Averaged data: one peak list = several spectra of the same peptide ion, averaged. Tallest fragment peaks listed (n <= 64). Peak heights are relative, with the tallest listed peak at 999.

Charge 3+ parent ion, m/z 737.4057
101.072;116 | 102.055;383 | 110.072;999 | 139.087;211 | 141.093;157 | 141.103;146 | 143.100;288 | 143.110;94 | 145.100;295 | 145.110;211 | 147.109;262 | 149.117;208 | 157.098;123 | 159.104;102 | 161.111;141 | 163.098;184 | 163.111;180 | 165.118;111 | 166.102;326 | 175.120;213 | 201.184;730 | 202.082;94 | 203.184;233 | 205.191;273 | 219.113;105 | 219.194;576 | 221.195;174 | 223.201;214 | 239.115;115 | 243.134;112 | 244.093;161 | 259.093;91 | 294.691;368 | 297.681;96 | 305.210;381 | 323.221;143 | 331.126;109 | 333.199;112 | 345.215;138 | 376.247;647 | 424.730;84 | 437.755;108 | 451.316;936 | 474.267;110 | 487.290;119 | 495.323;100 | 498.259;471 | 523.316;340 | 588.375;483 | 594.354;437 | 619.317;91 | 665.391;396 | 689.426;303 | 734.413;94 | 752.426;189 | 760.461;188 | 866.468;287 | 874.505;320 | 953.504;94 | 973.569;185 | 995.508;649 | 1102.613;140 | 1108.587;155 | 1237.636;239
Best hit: [+304.2054]-AFAASNELEVNATHK[+304.2054]
P(correct): 0.99
Chemical formula: C83[13C]14H156N26[15N]2O30; Matched intensity: 58%; Bonds covered: 14 of 14; Source protein: Aconitate hydratase A (acnA, P25516); Position in protein: 392-406; Taxon: Escherichia coli; Residues the ladder does not order: none
Identified fragments:
101.072;116 <unknown> | 102.055;383 <imm. E> | 110.072;999 <imm. H> | 139.087;211 <unknown> | 141.093;157 <unknown> | 141.103;146 <unknown> | 143.100;288 <unknown> | 143.110;94 <unknown> | 145.100;295 <unknown> | 145.110;211 <unknown> | 147.109;262 <unknown> | 149.117;208 <unknown> | 157.098;123 <unknown> | 159.104;102 <unknown> | 161.111;141 <unknown> | 163.098;184 <unknown> | 163.111;180 <unknown> | 165.118;111 <unknown> | 166.102;326 <unknown> | 175.120;213 <unknown> | 201.184;730 <unknown> | 202.082;94 <int. SN> | 203.184;233 <unknown> | 205.191;273 <unknown> | 219.113;105 <int. FA> | 219.194;576 <unknown> | 221.195;174 <unknown> | 223.201;214 <unknown> | 239.115;115 <int. TH> | 243.134;112 <int. EL> | 244.093;161 <int. NE> | 259.093;91 <unknown> | 294.691;368 <y2 2+> | 297.681;96 <unknown> | 305.210;381 <cleaved tag> | 323.221;143 <unknown> | 331.126;109 <int. SNE> | 333.199;112 <unknown> | 345.215;138 <y3 2+> | 376.247;647 <b1> | 424.730;84 <unknown> | 437.755;108 <y5 2+> | 451.316;936 <y1> | 474.267;110 <unknown> | 487.290;119 <y6 2+> | 495.323;100 <a2> | 498.259;471 <unknown> | 523.316;340 <b2> | 588.375;483 <y2> | 594.354;437 <b3> | 619.317;91 <unknown> | 665.391;396 <b4> | 689.426;303 <y3> | 734.413;94 <b5-H2O> | 752.426;189 <b5> | 760.461;188 <y4> | 866.468;287 <b6> | 874.505;320 <y5> | 953.504;94 <unknown> | 973.569;185 <y6> | 995.508;649 <b7> | 1102.613;140 <y7> | 1108.587;155 <b8> | 1237.636;239 <b9>

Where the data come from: Source organism: Escherichia coli. The data were collected using HCD fragmentation.